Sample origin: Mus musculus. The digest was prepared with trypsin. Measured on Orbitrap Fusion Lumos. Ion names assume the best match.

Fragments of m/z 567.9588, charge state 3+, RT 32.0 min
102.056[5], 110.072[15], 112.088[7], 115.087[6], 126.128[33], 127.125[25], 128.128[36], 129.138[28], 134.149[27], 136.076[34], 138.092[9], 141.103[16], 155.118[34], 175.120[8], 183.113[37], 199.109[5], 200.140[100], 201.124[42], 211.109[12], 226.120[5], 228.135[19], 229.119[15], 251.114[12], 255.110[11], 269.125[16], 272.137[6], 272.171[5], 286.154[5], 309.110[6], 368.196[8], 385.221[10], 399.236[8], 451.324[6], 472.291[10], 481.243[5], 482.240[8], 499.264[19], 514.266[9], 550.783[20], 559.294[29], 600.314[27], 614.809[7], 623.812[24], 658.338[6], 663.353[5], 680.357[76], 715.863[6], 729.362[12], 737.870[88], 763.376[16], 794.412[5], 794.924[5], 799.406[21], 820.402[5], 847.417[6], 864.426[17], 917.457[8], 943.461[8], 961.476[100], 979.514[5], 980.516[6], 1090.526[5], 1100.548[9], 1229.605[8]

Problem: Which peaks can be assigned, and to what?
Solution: 175.120 -> y(1), 272.137 -> y(2), 385.221 -> y(3), 499.264 -> y(4), 600.314 -> y(5), 763.376 -> y(6), 864.426 -> y(7), 961.476 -> y(8), 481.243 -> y(8)^2+, 559.294 -> y(9)^2+, 623.812 -> y(10)^2+, 680.357 -> y(11)^2+, 737.870 -> y(12)^2+, 794.412 -> y(13)^2+, 228.135 -> b(2), 715.863 -> b(12)^2+, 255.110 -> y(2)-17, 368.196 -> y(3)-17, 482.240 -> y(4)-17, 943.461 -> y(8)-18, 1100.548 -> y(9)-17, 550.783 -> y(9)-17^2+, 1229.605 -> y(10)-17, 614.809 -> y(10)-18^2+, 729.362 -> y(12)-17^2+, 211.109 -> b(2)-17, 200.140 -> a(2), 199.109 -> internal PT, 201.124 -> internal LD-28, 229.119 -> internal LD, 286.154 -> internal ER, 399.236 -> internal IER, 514.266 -> internal DIER, 102.056 -> imm E, 112.088 -> imm R-17, 136.076 -> imm Y

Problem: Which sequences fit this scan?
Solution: NLDIERPTYTNLN[Ammonia-loss]R (very likely)

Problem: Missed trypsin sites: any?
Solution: No missed cleavages.

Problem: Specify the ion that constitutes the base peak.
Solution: m/z 200.140 is a(2): the first 2 residues (NL), charge 1+, minus CO.